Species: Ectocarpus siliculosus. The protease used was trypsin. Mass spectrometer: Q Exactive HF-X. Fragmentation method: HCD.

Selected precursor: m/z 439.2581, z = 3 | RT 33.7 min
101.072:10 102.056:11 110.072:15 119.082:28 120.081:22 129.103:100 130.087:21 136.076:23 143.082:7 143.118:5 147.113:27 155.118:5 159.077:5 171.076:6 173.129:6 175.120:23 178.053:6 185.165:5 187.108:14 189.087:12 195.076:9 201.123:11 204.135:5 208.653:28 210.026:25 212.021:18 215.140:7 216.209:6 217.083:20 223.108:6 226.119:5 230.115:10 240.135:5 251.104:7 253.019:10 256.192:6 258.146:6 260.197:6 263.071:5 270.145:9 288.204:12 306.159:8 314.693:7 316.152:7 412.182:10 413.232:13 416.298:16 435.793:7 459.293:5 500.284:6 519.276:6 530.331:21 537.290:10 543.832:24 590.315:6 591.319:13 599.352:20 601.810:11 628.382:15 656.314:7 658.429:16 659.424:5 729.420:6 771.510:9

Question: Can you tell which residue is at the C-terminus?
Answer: Lysine (K).

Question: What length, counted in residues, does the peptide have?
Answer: Peptide length = 12 residues.

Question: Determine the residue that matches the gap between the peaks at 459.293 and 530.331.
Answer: The peaks are 71.038 apart, matching alanine (A) with residue mass 71.037.

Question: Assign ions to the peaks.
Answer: 147.113 y1+ +K, 260.197 y2+ +I, 459.293 y4+ +AQ, 530.331 y5+ +A, 658.429 y6+ +K, 771.510 y7+ +L, 435.793 y8++ +V, 543.832 y10++ +SE, 230.115 b2+ +TQ, 129.103 y1-H2O+, 130.087 y1-NH3+, 599.352 y11-NH3++, 316.152 internal SEV, 101.072 Imm-Q, 102.056 Imm-E

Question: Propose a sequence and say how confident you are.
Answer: TQSEVLKAAQIK
Estimated probability: 99%

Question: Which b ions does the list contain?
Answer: b2.